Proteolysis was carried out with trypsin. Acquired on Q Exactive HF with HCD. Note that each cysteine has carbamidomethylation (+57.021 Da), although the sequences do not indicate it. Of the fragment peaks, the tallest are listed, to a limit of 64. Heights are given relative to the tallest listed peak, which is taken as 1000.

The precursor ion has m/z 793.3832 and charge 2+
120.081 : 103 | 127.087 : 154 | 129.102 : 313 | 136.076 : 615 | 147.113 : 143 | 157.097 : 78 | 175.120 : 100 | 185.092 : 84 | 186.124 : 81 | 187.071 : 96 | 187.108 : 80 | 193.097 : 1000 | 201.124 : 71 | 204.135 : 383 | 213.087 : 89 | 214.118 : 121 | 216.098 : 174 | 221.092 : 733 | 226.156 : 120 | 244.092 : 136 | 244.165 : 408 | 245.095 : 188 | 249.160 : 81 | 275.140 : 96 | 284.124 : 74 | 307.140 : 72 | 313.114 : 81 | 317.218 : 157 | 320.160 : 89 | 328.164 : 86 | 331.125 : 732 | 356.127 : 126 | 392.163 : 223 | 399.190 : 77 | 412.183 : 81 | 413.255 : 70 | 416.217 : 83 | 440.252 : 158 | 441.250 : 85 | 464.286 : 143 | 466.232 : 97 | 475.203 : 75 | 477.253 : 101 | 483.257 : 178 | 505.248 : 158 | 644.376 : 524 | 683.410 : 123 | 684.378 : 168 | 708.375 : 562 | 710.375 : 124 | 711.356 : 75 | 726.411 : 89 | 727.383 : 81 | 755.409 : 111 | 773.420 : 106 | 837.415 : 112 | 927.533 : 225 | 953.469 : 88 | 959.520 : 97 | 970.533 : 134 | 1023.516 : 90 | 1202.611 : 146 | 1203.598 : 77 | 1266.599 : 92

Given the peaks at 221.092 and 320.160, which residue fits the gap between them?
The two peaks differ by 99.068; this matches valine (V), residue mass 99.068.

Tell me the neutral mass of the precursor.
First m/z − 1.00728, then × 2: 1584.752 Da.

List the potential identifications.
GYVGGESVEPM[+15.9949]FIGK (0.99)

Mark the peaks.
[(193.097, "a2"), (221.092, "b2"), (331.125, "int GGES"), (136.076, "Y immonium"), (708.375, "y6"), (644.376, "y6-64"), (204.135, "y2"), (129.102, "y1-18"), (392.163, "int PM[+15.9949]F"), (505.248, "int PM[+15.9949]FI"), (317.218, "y3"), (1202.611, "y12-64"), (464.286, "y4"), (147.113, "y1"), (244.092, "int GGE"), (214.118, "int VGG"), (837.415, "y7"), (773.420, "y7-64"), (120.081, "F immonium"), (959.520, "y9-64"), (1266.599, "y12"), (1023.516, "y9"), (320.160, "b3"), (186.124, "y2-18"), (187.108, "y2-17")]

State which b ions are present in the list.
b2 and b3.

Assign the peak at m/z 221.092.
The peak at m/z 221.092 is b2: the first 2 residues (GY), charge 1+.

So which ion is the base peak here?
You are looking at a2 at m/z 193.097, which corresponds to the first 2 residues (GY), charge 1+, minus CO.